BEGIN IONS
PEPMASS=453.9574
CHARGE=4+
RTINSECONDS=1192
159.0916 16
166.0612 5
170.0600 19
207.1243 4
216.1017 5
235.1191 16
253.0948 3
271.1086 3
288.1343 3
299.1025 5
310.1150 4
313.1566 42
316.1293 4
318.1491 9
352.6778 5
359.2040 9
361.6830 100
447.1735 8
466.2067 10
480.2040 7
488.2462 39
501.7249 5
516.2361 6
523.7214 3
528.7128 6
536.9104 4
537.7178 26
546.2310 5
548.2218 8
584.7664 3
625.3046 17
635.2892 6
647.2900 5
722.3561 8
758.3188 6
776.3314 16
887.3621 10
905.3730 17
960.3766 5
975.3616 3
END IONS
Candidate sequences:
#1 WQ[+0.9840]EVTHGHDPHESPR (99%)
Modified residues: deamidation on Q2
Elemental formula: C78H109N25O26
Precursor error: +1.6 ppm
Intensity explained: 71%
Protein: NADH-quinone oxidoreductase subunit L (nuoL, A0A0D8FYQ5)
Residues: 440-454
Organism: Ferrimicrobium acidiphilum
Interpreted peaks:
361.68	y6 2+
313.16	y5 2+
488.25	y4
537.72	b9-NH3 2+
625.30	y5
159.09	W immonium
235.12	int PH
359.20	y3
722.36	y6
447.17	int HGHD
480.20	b8-NH3 2+
516.24	y9 2+
635.29	y11 2+
352.68	y6-H2O 2+
546.23	b9 2+
299.10	b2-NH3
207.12	int PH-CO
316.13	b2
310.12	int GHD
584.77	y10 2+
288.13	a2
253.09	int HD

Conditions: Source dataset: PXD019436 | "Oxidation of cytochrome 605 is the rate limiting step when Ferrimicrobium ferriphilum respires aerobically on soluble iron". organism=Ferrimicrobium acidiphilum DSM 19497. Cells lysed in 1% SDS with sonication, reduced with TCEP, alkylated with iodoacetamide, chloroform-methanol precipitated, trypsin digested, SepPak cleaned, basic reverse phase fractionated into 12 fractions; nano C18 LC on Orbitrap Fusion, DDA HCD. Recorded for this sample: strain: DSM 19497; material: cells. Proteolytic enzyme: trypsin. Setup: Orbitrap Fusion, HCD.